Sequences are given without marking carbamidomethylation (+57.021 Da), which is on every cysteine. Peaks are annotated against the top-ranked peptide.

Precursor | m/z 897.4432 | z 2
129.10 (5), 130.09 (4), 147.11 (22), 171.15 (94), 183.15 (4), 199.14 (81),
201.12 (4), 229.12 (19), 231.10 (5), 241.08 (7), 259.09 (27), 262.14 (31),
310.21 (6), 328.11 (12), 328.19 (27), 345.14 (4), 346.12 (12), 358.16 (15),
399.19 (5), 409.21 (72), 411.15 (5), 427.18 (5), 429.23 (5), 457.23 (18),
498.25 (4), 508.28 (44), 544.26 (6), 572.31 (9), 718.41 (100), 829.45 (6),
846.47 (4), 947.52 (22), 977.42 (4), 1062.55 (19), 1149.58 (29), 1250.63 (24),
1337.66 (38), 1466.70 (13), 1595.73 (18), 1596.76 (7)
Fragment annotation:
129.10  y1-H2O
130.09  y1-NH3
147.11  y1
171.15  a2
199.14  b2
201.12  internal-VE-CO
229.12  internal-VE
231.10  internal-EE-CO
241.08  internal-EE-H2O
259.09  internal-EE
262.14  y2
310.21  internal-PIV
328.11  internal-EES-H2O
328.19  b3
346.12  internal-EES
358.16  internal-VEE
409.21  y3
429.23  a4
457.23  b4
508.28  y4
544.26  b5
572.31  internal-PIVFD
718.41  y6
829.45  y7-NH3
846.47  y7
947.52  y8
1062.55  y9
1149.58  y10
1250.63  y11
1337.66  y12
1466.70  y13
1595.73  y14
Match: VVEESTSDTQPIVFDK, 0.99
Calculated monoisotopic mass: 1792.8731 Da | Mass error: -0.7 ppm | Explained intensity: 95% | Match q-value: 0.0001 | Source protein: Clathrin heavy chain (TRIADDRAFT_51044, B3SAN9) | Residues whose order the peaks leave open: P11-I12

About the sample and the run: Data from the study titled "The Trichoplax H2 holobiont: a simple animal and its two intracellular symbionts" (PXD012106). Organism of origin: Trichoplax sp. H2. Sample conditions: material: whole animals. The proteins had been digested by trypsin. Run on Q Exactive, fragmented with HCD.